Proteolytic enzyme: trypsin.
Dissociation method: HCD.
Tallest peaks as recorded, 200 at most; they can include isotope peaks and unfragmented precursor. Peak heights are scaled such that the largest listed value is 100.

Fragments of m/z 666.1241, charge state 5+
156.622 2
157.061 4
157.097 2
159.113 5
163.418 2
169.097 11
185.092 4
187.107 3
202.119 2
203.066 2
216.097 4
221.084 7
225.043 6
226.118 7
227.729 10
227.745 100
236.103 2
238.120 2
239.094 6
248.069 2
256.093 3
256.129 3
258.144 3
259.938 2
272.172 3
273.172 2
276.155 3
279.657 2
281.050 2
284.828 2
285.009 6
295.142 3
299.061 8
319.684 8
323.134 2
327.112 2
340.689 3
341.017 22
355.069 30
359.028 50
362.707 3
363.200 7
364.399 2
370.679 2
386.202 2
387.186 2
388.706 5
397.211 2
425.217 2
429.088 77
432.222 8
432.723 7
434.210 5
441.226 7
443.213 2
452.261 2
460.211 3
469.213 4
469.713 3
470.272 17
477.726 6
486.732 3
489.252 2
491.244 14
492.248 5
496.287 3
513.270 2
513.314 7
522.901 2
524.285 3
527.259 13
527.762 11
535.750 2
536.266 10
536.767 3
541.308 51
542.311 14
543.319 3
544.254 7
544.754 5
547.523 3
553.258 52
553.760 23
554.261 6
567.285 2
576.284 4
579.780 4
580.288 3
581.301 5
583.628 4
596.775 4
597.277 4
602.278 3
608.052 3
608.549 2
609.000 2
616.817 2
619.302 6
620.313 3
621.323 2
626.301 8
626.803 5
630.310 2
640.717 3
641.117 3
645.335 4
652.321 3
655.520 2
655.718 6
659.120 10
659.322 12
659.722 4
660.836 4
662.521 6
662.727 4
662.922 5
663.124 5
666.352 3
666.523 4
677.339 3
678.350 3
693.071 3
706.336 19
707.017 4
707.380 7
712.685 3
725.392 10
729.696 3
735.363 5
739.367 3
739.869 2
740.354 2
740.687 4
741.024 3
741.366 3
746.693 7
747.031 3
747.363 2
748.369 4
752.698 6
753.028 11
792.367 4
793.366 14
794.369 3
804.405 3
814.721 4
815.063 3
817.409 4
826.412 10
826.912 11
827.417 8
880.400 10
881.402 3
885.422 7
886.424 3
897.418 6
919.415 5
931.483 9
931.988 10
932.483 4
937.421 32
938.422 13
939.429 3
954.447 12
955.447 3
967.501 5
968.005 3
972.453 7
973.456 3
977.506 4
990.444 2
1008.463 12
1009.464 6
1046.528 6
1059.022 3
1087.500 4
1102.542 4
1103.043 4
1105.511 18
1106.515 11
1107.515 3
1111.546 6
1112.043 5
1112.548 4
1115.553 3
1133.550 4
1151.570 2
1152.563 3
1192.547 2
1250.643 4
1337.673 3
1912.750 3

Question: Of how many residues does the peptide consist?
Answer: 33 residues long.

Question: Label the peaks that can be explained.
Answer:
- int. VG, 157.097
- int. SV-28, 159.113
- int. AP, 169.097
- int. PS, 185.092
- int. SV, 187.107
- int. DS, 203.066
- int. SQ, 216.097
- int. PAG, 226.118
- int. APS-18, 238.120
- int. SC(+57.02), 248.069
- int. APS, 256.129
- y2-18, 258.144
- y2, 276.155
- b6^2, 319.684
- b7^2, 363.200
- y3-18, 386.202
- y3-17, 387.186
- b8-18^2, 434.210
- b8^2, 443.213
- b4-18, 452.261
- y9-18^2, 460.211
- y9^2, 469.213
- y9^2 13C, 469.713
- b4, 470.272
- b9-18^2, 477.726
- b9^2, 486.732
- y4, 491.244
- y4 13C, 492.248
- a5, 513.314
- b5-17, 524.285
- b10-18^2, 527.259
- b10-18^2 13C, 527.762
- b10^2, 536.266
- b10^2 13C, 536.767
- b5, 541.308
- b5 13C, 542.311
- b5 13C2, 543.319
- y11-18^2, 544.254
- y11-18^2 13C, 544.754
- y11^2, 553.258
- y11^2 13C, 553.760
- y11^2 13C2, 554.261
- b11^2, 579.780
- b17^3, 583.628
- y12^2, 596.775
- y12^2 13C, 597.277
- y5-17, 602.278
- y5, 619.302
- parent-18^5, 662.521
- parent-18^5 13C, 662.727
- y6, 706.336
- b7-18, 707.380
- b7, 725.392
- b14-18^2, 739.367
- b14-18^2 13C, 739.869
- b14^2, 748.369
- y23^3, 752.698
- y23^3 13C, 753.028
- y7, 793.366
- y7 13C, 794.369
- y25^3, 814.721
- y25^3 13C, 815.063
- b16-18^2, 817.409
- b16^2, 826.412
- b16^2 13C, 826.912
- b16^2 13C2, 827.417
- y8, 880.400
- y8 13C, 881.402
- b8, 885.422
- b8 13C, 886.424
- y9-18, 919.415
- b18^2, 931.483
- b18^2 13C, 931.988
- b18^2 13C2, 932.483
- y9, 937.421
- y9 13C, 938.422
- y9 13C2, 939.429
- b9-18, 954.447
- b9-18 13C, 955.447
- b9, 972.453
- b9 13C, 973.456
- y10-18, 990.444
- y10, 1008.463
- y10 13C, 1009.464
- b21-18^2, 1059.022
- y11-18, 1087.500
- b22-18^2, 1102.542
- b22-18^2 13C, 1103.043
- y11, 1105.511
- y11 13C, 1106.515
- y11 13C2, 1107.515
- b22^2, 1111.546
- b22^2 13C, 1112.043
- b22^2 13C2, 1112.548
- y12, 1192.547

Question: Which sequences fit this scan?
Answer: RLAEAPSC(+57.02)SVSISHVGPIADSSPAGSSSQSQEK
Conf.: almost certain, 99%
Not ruled out: none found

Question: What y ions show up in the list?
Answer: y2, y4, y5, y6, y7, y8, y9, y10, y11, y12, y23 and y25.

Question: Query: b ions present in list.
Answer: b4, b5, b6, b7, b8, b9, b10, b11, b14, b16, b17, b18 and b22.

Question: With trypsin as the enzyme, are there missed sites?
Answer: n = 1; after R1.

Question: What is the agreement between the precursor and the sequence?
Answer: The error is -0.1 ppm relative to the theoretical m/z of 666.1242.